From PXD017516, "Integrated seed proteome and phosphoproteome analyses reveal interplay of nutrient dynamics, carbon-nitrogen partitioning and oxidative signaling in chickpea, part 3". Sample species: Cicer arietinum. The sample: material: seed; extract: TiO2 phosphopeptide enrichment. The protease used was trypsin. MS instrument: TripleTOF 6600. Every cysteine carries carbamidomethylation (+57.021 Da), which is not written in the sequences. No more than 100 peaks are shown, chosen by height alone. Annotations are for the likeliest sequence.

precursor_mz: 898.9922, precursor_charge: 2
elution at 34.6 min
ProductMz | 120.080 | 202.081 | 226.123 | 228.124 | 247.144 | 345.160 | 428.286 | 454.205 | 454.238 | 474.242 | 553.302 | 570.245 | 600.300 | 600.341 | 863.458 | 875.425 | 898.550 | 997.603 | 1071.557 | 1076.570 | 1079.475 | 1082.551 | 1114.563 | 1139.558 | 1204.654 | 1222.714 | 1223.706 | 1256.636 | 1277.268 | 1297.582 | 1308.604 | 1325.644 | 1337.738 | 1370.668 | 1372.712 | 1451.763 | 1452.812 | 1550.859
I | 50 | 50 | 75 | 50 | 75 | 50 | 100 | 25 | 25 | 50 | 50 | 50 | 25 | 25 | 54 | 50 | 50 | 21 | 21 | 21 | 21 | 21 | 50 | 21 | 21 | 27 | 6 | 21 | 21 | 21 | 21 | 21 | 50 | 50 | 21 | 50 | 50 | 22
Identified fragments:
428.29: y4
997.60: y9
1222.71: y11 +PQ
1337.74: y12 +D
1451.76: y13 +N
1550.86: y14 +V
247.14: b2 +FV
120.08: F immonium
Best candidate: FVVNDPQVELIDPALK (90%)
Theoretical neutral mass: 1795.9720 Da; Precursor error: -1.2 ppm; Backbone bonds with an ion: 6 of 15; Protein's organism: Cicer arietinum